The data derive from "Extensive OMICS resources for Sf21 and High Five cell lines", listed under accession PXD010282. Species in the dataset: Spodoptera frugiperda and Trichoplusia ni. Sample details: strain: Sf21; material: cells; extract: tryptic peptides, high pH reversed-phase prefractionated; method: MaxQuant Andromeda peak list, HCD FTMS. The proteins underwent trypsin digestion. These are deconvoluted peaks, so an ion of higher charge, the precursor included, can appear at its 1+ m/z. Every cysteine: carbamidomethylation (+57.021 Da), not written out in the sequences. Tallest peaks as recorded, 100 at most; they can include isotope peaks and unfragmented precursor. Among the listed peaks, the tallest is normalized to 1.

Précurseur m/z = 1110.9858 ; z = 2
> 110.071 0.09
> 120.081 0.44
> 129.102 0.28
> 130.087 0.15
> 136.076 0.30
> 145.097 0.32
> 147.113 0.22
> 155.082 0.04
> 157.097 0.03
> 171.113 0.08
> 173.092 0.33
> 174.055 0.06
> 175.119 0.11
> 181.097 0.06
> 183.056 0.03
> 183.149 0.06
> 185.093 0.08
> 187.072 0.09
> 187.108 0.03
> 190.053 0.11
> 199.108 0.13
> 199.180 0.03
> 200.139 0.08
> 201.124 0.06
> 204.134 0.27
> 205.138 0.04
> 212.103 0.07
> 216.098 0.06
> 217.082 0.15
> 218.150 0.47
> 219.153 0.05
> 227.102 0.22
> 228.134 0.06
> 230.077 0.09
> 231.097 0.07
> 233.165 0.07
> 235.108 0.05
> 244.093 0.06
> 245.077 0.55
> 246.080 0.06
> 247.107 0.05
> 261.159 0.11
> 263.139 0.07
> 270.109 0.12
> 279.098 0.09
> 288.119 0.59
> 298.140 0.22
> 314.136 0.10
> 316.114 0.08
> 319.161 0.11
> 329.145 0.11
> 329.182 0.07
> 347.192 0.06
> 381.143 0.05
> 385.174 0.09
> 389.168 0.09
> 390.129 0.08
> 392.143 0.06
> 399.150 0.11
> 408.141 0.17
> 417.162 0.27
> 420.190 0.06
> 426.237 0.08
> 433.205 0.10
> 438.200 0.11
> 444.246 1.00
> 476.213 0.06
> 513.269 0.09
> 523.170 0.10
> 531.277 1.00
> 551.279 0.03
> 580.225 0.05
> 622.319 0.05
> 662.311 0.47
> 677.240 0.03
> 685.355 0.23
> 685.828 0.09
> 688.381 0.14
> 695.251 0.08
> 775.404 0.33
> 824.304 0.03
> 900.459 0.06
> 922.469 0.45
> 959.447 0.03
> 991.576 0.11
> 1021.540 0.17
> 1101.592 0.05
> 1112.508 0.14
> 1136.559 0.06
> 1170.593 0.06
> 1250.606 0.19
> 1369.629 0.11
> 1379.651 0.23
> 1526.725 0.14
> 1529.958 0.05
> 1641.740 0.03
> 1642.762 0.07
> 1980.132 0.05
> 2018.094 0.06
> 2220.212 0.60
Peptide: TADEYDFENDVFLMSPEAK, confident
Modified residues: none; Calculated monoisotopic mass: 2219.9569 Da; Intensity explained: 72%; Backbone bonds with an ion: 16 of 18; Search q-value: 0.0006; Observed mass: 2219.957 Da
Annotation: 147.113 (y1), 218.150 (y2), 347.192 (y3), 444.246 (y4), 531.277 (y5), 775.404 (y7), 922.469 (y8), 1021.540 (y9), 1136.559 (y10), 1250.606 (y11), 1379.651 (y12), 1526.725 (y13), 1641.740 (y14), 173.092 (b2), 288.119 (b3), 417.162 (b4), 580.225 (b5), 695.251 (b6), 129.102 (y1-18), 130.087 (y1-17), 200.139 (y2-18), 201.124 (y2-17), 329.182 (y3-18), 426.237 (y4-18), 513.269 (y5-18), 155.082 (b2-18), 270.109 (b3-18), 399.150 (b4-18), 677.240 (b6-18), 824.304 (b7-18), 145.097 (a2), 389.168 (a4), 157.097 (internal SP-28), 185.093 (internal SP), 187.072 (internal AD), 199.108 (internal PE-28), 216.098 (internal EN-28), 217.082 (internal DE-28), 227.102 (internal PE), 230.077 (internal ND), 233.165 (internal FL-28), 244.093 (internal EN), 245.077 (internal DE), 261.159 (internal FL), 279.098 (internal YD), 298.140 (internal PEA), 314.136 (internal SPE), 316.114 (internal ADE), 329.145 (internal NDV), 385.174 (internal SPEA), 390.129 (internal DEY-18), 392.143 (internal DFE), 408.141 (internal DEY), 476.213 (internal NDVF), 523.170 (internal DEYD), 120.081 (F immonium), 136.076 (Y immonium), 219.153 (y2 isotope), 246.080 (internal DE isotope)